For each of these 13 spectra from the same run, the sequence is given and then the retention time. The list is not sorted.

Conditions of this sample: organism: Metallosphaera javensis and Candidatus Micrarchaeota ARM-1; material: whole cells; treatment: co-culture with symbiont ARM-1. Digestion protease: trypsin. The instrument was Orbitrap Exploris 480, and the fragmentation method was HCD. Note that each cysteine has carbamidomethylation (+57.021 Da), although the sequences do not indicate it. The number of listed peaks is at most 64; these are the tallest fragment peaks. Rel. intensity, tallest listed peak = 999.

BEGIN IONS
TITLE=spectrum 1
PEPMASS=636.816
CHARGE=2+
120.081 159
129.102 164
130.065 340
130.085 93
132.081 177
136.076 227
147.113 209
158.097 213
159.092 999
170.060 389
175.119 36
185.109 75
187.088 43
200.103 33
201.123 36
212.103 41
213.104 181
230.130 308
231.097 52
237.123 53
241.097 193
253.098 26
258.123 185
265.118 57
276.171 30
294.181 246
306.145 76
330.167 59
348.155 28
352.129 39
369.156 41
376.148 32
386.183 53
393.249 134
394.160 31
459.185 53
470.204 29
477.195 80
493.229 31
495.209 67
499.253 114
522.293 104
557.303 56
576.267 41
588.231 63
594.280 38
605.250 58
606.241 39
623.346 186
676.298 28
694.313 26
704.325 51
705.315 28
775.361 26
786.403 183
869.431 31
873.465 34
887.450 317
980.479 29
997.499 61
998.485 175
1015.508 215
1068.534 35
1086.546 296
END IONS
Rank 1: WAQTYTEVFK
Estimated confidence: 99%
Matched peaks:
- 159.092: imm(W)
- 887.450: y7
- 230.130: a2
- 1086.546: y9
- 294.181: y2
- 136.076: imm(Y)
- 1015.508: y8
- 147.113: y1
- 258.123: b2
- 786.403: y6
- 998.485: y8-NH3
- 129.102: y1-H2O
- 120.081: imm(F)
- 393.249: y3
- 499.253: y8-H2O 2+
- 522.293: y4
- 130.085: y1-NH3
- 495.209: internal TYTE
- 997.499: y8-H2O
- 330.167: internal TEV
- 265.118: internal TY
- 386.183: b3
- 237.123: internal TY-CO
- 231.097: internal TE
- 369.156: b3-NH3
- 1068.534: y9-H2O
- 200.103: internal AQ
- 376.148: internal YTE-H2O
- 394.160: internal YTE
- 493.229: internal YTEV
- 276.171: y2-H2O
- 470.204: b4-NH3
Recorded at 47.2 min

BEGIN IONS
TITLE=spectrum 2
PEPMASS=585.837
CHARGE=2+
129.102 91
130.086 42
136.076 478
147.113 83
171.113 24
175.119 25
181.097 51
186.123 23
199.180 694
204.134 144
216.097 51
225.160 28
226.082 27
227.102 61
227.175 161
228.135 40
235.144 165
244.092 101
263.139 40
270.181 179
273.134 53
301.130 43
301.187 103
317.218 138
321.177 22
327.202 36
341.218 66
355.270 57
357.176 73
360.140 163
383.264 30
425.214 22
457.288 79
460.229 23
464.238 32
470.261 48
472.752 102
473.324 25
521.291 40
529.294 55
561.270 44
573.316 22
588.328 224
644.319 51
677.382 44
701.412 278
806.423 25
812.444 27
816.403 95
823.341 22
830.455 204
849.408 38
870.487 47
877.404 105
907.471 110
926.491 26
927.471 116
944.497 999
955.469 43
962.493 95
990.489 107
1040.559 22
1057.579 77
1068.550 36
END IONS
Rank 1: LINELMRPGK
Estimated confidence: 99%
Matched peaks:
- 944.497: y8
- 199.180: a2
- 701.412: y6
- 588.328: y5
- 830.455: y7
- 227.175: b2
- 204.134: y2
- 927.471: y8-NH3
- 301.187: y3
- 472.752: y8 2+
- 244.092: internal NE
- 129.102: y1-H2O
- 147.113: y1
- 457.288: y4
- 1057.579: y9
- 357.176: internal INE
- 341.218: b3
- 529.294: y9 2+
- 216.097: internal NE-CO
- 470.261: b4
- 870.487: b7
- 130.086: y1-NH3
- 228.135: internal IN
- 464.238: y8-NH3 2+
- 226.082: internal NE-H2O
- 812.444: y7-H2O
- 926.491: y8-H2O
- 186.123: y2-H2O
- 1040.559: y9-NH3
Recorded at 31.3 min

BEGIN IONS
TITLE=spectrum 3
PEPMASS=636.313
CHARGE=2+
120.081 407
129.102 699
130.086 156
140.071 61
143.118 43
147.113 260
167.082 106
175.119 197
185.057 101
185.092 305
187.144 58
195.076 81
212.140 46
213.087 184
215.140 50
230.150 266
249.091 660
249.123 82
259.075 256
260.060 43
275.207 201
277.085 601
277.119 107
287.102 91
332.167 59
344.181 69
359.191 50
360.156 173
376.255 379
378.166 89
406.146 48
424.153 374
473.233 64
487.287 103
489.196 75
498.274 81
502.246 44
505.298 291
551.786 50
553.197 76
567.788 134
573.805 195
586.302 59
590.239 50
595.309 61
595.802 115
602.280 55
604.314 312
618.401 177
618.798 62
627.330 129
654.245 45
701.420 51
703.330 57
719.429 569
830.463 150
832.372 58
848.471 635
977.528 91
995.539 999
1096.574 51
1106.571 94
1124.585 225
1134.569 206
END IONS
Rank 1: M(ox)EFETIETKK
Estimated confidence: 99%
Matched peaks:
- 995.539: y8
- 129.102: y1-H2O
- 249.091: a2
- 848.471: y7
- 277.085: b2
- 719.429: y6
- 120.081: imm(F)
- 376.255: y3
- 424.153: b3
- 604.314: precursor-CH4SO 2+
- 505.298: y4
- 230.150: internal TK
- 147.113: y1
- 259.075: b2-H2O
- 1124.585: y9
- 275.207: y2
- 213.087: b2-CH4SO
- 360.156: b3-CH4SO
- 130.086: y1-NH3
- 830.463: y7-H2O
- 277.119: internal EF
- 487.287: y4-H2O
- 1106.571: y9-H2O
- 977.528: y8-H2O
- 378.166: internal FET
- 249.123: internal EF-CO
- 498.274: y8 2+
- 553.197: b4
- 489.196: b4-CH4SO
- 344.181: internal ETI
- 187.144: internal TI-CO
- 832.372: b7-CH4SO
- 703.330: b6-CH4SO
- 701.420: y6-H2O
- 215.140: internal TI
- 359.191: internal ETK
- 406.146: b3-H2O
- 212.140: internal TK-H2O
- 654.245: b5
Recorded at 23.0 min

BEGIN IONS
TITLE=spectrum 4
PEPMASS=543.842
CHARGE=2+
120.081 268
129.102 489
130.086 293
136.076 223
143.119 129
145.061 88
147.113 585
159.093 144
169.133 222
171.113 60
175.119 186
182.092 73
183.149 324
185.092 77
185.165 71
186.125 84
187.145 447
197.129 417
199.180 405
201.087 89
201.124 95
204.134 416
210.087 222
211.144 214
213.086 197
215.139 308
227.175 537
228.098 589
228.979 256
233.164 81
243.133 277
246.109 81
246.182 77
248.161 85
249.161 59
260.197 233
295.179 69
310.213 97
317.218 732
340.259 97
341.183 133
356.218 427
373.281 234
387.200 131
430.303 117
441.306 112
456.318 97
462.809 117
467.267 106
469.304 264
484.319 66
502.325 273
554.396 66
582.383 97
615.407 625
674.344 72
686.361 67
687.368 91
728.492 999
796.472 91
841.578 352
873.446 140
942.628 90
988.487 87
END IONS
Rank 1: GSTLLLELLK
Estimated confidence: 99%
Matched peaks:
- 728.492: y6
- 615.407: y5
- 228.098: b3-H2O
- 147.113: y1
- 129.102: y1-H2O
- 356.218: internal LLE
- 841.578: y7
- 130.086: y1-NH3
- 502.325: y4
- 469.304: internal LLLE
- 373.281: y3
- 260.197: y2
- 341.183: b4-H2O
- 462.809: y8-H2O 2+
- 441.306: internal TLLL
- 340.259: internal LLL
- 942.628: y8
- 145.061: b2
- 246.109: b3
Recorded at 70.0 min

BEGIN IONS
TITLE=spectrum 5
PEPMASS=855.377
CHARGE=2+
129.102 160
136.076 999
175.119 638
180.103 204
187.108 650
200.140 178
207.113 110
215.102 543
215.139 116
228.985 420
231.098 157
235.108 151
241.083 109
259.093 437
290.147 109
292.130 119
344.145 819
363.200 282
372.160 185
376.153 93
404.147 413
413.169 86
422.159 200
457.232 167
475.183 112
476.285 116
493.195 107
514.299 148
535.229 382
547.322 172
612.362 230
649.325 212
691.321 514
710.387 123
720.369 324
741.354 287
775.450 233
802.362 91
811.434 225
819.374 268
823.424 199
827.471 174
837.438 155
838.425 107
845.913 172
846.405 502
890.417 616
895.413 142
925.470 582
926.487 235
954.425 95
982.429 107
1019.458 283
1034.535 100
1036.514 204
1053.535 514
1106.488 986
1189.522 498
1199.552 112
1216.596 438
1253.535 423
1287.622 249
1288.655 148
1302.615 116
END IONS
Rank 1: DVEIM(ox)SEAQGVNMDR
Estimated confidence: 99%
Matched peaks:
- 1106.488: y10
- 344.145: b3
- 187.108: a2
- 175.119: y1
- 890.417: y8
- 215.102: b2
- 691.321: y6
- 1189.522: y11-CH4SO
- 1253.535: y11
- 535.229: y4
- 1019.458: y9
- 819.374: y7
- 457.232: b4
- 1302.615: y12-CH4SO
- 290.147: y2
- 802.362: y7-NH3
Recorded at 40.8 min

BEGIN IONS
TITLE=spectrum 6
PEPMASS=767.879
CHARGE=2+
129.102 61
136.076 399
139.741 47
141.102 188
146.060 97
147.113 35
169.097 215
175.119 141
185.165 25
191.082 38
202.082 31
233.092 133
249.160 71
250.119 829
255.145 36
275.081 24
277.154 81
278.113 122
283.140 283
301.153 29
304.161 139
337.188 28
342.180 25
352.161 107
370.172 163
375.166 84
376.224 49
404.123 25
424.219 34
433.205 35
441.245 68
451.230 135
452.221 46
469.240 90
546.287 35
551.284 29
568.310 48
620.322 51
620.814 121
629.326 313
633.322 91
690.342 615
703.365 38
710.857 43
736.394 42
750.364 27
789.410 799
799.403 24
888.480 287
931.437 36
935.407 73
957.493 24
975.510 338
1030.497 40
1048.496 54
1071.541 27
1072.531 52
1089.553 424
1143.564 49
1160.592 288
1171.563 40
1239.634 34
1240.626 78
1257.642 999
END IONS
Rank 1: NYPANSVVGSLEER
Estimated confidence: 99%
Matched peaks:
- 1257.642: y12
- 250.119: a2
- 789.410: y7
- 690.342: y6
- 1089.553: y10
- 136.076: imm(Y)
- 975.510: y9
- 629.326: y12 2+
- 1160.592: y11
- 888.480: y8
- 283.140: internal PAN
- 169.097: internal PA
- 141.102: internal PA-CO
- 370.172: internal PANS
- 175.119: y1
- 304.161: y2
- 278.113: b2
- 620.814: y12-NH3 2+
- 633.322: y5
- 469.240: internal PANSV
- 375.166: b3
- 1240.626: y12-NH3
- 1072.531: y10-NH3
- 620.322: y12-H2O 2+
- 1143.564: y11-NH3
- 568.310: internal PANSVV
- 710.857: y13 2+
- 433.205: y3
- 546.287: y4
- 1239.634: y12-H2O
- 202.082: internal NS
- 301.153: internal NSV
- 1071.541: y10-H2O
- 957.493: y9-H2O
Recorded at 43.1 min

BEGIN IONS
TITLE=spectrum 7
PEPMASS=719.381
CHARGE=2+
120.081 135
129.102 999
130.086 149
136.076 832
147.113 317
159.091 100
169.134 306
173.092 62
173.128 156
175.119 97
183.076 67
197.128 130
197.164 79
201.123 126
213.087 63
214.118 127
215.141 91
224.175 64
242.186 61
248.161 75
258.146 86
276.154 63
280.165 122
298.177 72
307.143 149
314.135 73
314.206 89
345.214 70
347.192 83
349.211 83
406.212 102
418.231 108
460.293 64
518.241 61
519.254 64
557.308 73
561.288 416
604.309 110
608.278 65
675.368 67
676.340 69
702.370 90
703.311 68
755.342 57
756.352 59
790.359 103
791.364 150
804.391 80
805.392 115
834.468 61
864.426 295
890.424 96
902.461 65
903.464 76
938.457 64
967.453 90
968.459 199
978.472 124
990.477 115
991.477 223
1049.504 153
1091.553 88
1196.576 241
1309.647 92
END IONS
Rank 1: KLFANPYWAAEK
Estimated confidence: 99%
Matched peaks:
- 129.102: y1-H2O
- 136.076: imm(Y)
- 147.113: y1
- 864.426: y7
- 1196.576: y10
- 1049.504: y9
- 130.086: y1-NH3
- 120.081: imm(F)
- 978.472: y8
- 604.309: y5
- 418.231: y4
- 159.091: imm(W)
- 1309.647: y11
- 1091.553: b9
- 258.146: y2-H2O
- 347.192: y3
- 557.308: b5-NH3
- 224.175: b2-H2O
- 460.293: b4
- 276.154: y2
- 242.186: b2
- 518.241: internal PYWA
Recorded at 40.2 min

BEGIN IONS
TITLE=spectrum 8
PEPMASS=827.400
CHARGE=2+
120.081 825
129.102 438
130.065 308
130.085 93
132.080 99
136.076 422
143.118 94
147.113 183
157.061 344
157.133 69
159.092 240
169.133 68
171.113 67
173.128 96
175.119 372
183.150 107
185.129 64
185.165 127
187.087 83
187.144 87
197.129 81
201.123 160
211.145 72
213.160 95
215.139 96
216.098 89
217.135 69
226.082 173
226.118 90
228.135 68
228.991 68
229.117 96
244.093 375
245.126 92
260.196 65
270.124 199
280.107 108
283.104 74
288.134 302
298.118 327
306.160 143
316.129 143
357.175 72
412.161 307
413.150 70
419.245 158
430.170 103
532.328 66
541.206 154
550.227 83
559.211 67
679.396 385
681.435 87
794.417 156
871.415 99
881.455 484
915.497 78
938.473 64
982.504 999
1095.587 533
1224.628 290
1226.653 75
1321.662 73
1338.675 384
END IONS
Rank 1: EWNELTSDFIIMR
Estimated confidence: 99%
Matched peaks:
- 982.504: y8
- 120.081: imm(F)
- 1095.587: y9
- 881.455: y7
- 679.396: y5
- 1338.675: y11
- 244.093: internal NE
- 175.119: y1
- 298.118: b2-H2O
- 412.161: b3-H2O
- 288.134: a2
- 1224.628: y10
- 159.092: imm(W)
- 226.082: internal NE-H2O
- 419.245: y3
- 794.417: y6
- 541.206: b4-H2O
- 316.129: b2
- 306.160: y2
- 430.170: b3
- 215.139: internal LT
- 216.098: internal NE-CO
- 187.144: internal LT-CO
- 197.129: internal LT-H2O
- 357.175: internal NEL
- 413.150: b3-NH3
- 559.211: b4
- 532.328: y4
Recorded at 74.0 min

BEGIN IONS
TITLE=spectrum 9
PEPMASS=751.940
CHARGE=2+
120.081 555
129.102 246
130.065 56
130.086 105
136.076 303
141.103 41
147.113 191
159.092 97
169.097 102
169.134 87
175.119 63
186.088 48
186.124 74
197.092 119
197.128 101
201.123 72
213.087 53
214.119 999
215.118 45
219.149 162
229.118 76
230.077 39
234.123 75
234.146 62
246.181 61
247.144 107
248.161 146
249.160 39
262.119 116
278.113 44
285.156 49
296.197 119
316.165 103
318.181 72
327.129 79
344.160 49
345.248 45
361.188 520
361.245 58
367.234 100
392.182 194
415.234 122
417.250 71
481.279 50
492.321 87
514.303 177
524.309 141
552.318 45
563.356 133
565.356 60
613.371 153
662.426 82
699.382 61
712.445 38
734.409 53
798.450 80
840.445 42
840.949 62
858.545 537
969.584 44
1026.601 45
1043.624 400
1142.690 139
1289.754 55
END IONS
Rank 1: VNFVGQPVVAFVVK
Estimated confidence: 99%
Matched peaks:
- 214.119: b2
- 120.081: imm(F)
- 858.545: y8
- 361.188: b3
- 1043.624: y10
- 129.102: y1-H2O
- 147.113: y1
- 514.303: internal PVVAF
- 219.149: internal FV-CO
- 613.371: internal PVVAFV
- 1142.690: y11
- 563.356: y5
- 296.197: internal PVV
- 197.092: b2-NH3
- 262.119: internal NF
- 247.144: internal FV
- 130.086: y1-NH3
- 197.128: internal PV
- 367.234: internal PVVA
- 492.321: y4
- 169.134: internal PV-CO
- 662.426: y6
- 234.123: internal NF-CO
- 186.124: a2
- 318.181: internal VAF
- 417.250: internal VVAF
- 246.181: y2
- 1289.754: y12
- 344.160: b3-NH3
- 285.156: internal VGQ
- 186.088: internal GQ
- 345.248: y3
- 1026.601: y10-NH3
- 969.584: y9-NH3
Recorded at 67.0 min

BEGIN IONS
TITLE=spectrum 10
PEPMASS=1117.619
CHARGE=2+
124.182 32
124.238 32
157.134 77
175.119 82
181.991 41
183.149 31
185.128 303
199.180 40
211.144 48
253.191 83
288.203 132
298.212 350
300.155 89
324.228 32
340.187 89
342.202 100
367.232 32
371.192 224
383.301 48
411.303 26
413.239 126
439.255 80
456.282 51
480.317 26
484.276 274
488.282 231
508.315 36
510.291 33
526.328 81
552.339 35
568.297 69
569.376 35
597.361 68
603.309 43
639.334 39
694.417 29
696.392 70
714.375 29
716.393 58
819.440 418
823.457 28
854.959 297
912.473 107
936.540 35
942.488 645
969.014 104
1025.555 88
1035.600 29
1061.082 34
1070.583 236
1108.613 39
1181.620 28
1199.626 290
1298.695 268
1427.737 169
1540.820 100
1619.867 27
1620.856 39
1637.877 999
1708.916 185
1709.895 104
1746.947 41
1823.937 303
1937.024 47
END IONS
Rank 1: IALIDAPLEVEKPELDAEIR
Estimated confidence: 99%
Matched peaks:
- 1637.877: y14
- 942.488: y8
- 819.440: y14 2+
- 298.212: b3
- 185.128: b2
- 1823.937: y16
- 854.959: y15 2+
- 1199.626: y10
- 1298.695: y11
- 1070.583: y9
- 488.282: y4
- 1708.916: y15
- 1427.737: y12
- 288.203: y2
- 413.239: internal ALID
- 912.473: y16 2+
- 969.014: y17 2+
- 342.202: internal LID
- 1540.820: y13
- 340.187: internal PLE
- 300.155: internal IDA
- 1025.555: y18 2+
- 175.119: y1
- 526.328: b5
- 439.255: internal PLEV
- 157.134: a2
- 696.392: internal PLEVEK
- 568.297: internal PLEVE
- 597.361: b6
- 716.393: y6
- 211.144: internal PL
- 1937.024: y17
- 603.309: y5
- 1746.947: b16
- 1108.613: precursor-H2O 2+
- 1620.856: y14-NH3
- 508.315: b5-H2O
- 936.540: b9
- 1061.082: y19 2+
- 183.149: internal PL-CO
- 694.417: b7
- 714.375: y12 2+
- 1035.600: b10
- 1181.620: y10-H2O
- 1619.867: y14-H2O
Recorded at 65.9 min

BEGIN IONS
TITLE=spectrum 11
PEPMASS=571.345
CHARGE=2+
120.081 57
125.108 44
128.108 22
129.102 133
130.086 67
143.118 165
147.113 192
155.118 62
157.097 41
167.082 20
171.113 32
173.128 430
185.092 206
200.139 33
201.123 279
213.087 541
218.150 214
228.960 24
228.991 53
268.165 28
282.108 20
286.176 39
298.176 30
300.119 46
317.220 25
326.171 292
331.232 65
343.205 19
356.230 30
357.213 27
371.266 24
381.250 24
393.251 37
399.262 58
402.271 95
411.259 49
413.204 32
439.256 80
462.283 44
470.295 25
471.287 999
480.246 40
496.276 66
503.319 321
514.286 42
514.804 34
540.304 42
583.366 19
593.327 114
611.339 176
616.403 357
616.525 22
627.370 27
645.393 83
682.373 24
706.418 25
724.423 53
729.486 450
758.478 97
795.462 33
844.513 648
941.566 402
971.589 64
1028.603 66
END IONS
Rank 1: LSPDLLTAIAK
Estimated confidence: 99%
Matched peaks:
- 471.287: y9 2+
- 844.513: y8
- 213.087: internal PD
- 729.486: y7
- 173.128: a2
- 941.566: y9
- 616.403: y6
- 503.319: y5
- 326.171: internal PDL
- 201.123: b2
- 218.150: y2
- 185.092: internal SP
- 147.113: y1
- 611.339: internal PDLLTA
- 129.102: y1-H2O
- 402.271: y4
- 439.256: internal PDLL
- 130.086: y1-NH3
- 1028.603: y10
- 331.232: y3
- 399.262: internal LLTA
- 300.119: internal SPD
- 462.283: y9-H2O 2+
- 540.304: internal PDLLT
- 157.097: internal SP-CO
- 286.176: internal LTA
- 514.804: y10 2+
- 200.139: y2-H2O
- 413.204: b4
- 298.176: b3
- 268.165: internal LTA-H2O
- 357.213: internal TAIA
- 167.082: internal SP-H2O
- 282.108: internal SPD-H2O
Recorded at 60.4 min

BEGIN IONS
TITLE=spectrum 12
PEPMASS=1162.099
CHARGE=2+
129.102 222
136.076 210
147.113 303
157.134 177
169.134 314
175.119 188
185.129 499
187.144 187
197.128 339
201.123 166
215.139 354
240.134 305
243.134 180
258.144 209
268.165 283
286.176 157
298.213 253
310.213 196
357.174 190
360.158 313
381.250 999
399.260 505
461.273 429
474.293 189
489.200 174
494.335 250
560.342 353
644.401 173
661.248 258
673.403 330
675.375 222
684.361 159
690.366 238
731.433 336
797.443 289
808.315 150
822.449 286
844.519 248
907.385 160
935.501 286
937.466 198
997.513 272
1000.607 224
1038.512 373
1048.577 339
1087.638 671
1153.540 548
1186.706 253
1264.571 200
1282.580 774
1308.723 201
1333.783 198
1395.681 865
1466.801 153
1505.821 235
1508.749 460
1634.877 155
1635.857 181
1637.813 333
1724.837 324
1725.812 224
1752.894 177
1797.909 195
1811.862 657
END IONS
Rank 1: LALTISSELLEDTDFDVNTVK
Estimated confidence: 99%
Matched peaks:
- 381.250: b4-H2O
- 1395.681: y12
- 1282.580: y11
- 1811.862: y16
- 1153.540: y10
- 399.260: b4
- 185.129: b2
- 1508.749: y13
- 461.273: y4
- 1038.512: y9
- 215.139: internal LT
- 560.342: y5
- 197.128: internal LT-H2O
- 1637.813: y14
- 1724.837: y15
- 147.113: y1
- 797.443: b8-H2O
- 268.165: internal ALT-H2O
- 298.213: b3
- 494.335: b5-H2O
- 129.102: y1-H2O
- 675.375: y6
- 1264.571: y11-H2O
- 937.466: y8
- 187.144: internal LT-CO
- 243.134: internal EL
- 157.134: a2
- 201.123: internal IS
- 286.176: internal ALT
Recorded at 75.6 min

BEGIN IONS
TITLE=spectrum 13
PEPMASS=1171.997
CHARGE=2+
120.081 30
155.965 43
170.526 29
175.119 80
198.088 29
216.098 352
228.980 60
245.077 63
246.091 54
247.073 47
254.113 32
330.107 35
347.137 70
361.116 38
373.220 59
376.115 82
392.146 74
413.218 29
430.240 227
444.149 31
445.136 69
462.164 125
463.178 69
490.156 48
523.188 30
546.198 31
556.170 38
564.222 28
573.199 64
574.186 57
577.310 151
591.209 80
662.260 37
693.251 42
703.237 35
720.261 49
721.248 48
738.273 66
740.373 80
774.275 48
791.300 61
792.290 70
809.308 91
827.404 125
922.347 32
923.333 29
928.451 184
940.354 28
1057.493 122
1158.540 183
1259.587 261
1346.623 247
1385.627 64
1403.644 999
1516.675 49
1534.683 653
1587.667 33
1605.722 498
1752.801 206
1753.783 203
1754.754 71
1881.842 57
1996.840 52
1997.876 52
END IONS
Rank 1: TNMDEFAMGSTTETSYFGPTR
Estimated confidence: 99%
Matched peaks:
- 1403.644: y13
- 1534.683: y14
- 1605.722: y15
- 216.098: b2
- 1259.587: y11
- 1346.623: y12
- 430.240: y4
- 1752.801: y16
- 928.451: y8
- 1158.540: y10
- 577.310: y5
- 827.404: y7
- 462.164: b4
- 1057.493: y9
- 809.308: b7
- 376.115: internal MDE
- 740.373: y6
- 591.209: b5
- 175.119: y1
- 392.146: internal DEF
- 792.290: b7-NH3
- 347.137: b3
- 445.136: b4-NH3
- 463.178: internal DEFA
- 738.273: b6
- 573.199: b5-H2O
- 1385.627: y13-H2O
- 245.077: internal DE
- 791.300: b7-H2O
- 373.220: y3
- 574.186: b5-NH3
- 1881.842: y17
- 246.091: internal NM
- 1996.840: y18
- 1516.675: y14-H2O
- 720.261: b6-H2O
- 490.156: internal NMDE
- 721.248: b6-NH3
- 247.073: internal MD
- 361.116: internal NMD
- 330.107: b3-NH3
- 922.347: b8-H2O
- 444.149: b4-H2O
- 120.081: imm(F)
- 523.188: internal MDEF
- 923.333: b8-NH3
- 413.218: y4-NH3
- 198.088: b2-H2O
- 940.354: b8
Recorded at 61.2 min